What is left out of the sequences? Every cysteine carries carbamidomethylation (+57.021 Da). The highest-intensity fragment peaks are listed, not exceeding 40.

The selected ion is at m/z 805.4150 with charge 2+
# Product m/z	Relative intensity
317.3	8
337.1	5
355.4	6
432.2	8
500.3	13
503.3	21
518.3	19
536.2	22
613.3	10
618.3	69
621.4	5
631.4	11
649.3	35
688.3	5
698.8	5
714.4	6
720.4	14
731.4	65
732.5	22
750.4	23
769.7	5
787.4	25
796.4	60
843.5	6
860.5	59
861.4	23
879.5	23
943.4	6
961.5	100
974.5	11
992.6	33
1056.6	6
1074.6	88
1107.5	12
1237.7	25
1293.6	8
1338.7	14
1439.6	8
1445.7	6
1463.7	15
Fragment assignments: y3 = 317.3, y4 = 432.2, y5 = 503.3, y6 = 618.3, y7 = 731.4, y8 = 860.5, y9 = 961.5, y10 = 1074.6, y11 = 1237.7, y12 = 1338.7, y13 = 1439.6, y13++ = 720.4, b5 = 536.2, b6 = 649.3, b7 = 750.4, b8 = 879.5, b9 = 992.6, b10 = 1107.5, b12 = 1293.6, b14 = 1463.7, y7-NH3 = 714.4, y8-NH3 = 843.5, y9-H2O = 943.4, y10-H2O = 1056.6, b4-H2O = 355.4, b5-H2O = 518.3, b6-H2O = 631.4, b9-H2O = 974.5, b14-H2O = 1445.7, a6 = 621.4, p-H2O++ = 796.4, y7 M+1 = 732.5, y8 M+1 = 861.4
ID: AVTTYLTELDADGLK - 99%
Modified residues: none | Formula: C71H116N16O26 | Theoretical neutral mass: 1608.8247 Da | Share of listed intensity explained: 92% | Cleavages seen: 12 of 14 | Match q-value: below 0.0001 | Species: Prymnesium parvum | Neutral mass: 1608.815 Da | Residues the ladder does not order: A1-V2, G13-L14

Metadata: Taxonomy: Prymnesium parvum. Conditions of this sample: strain: 12B1; material: lyophilized cell pellet; extract: tryptic peptides (urea/SDS lysate). Digest: trypsin. Instrument: Orbitrap Fusion; fragmentation: CID. Expect fragment mass errors of up to 0.5 m/z.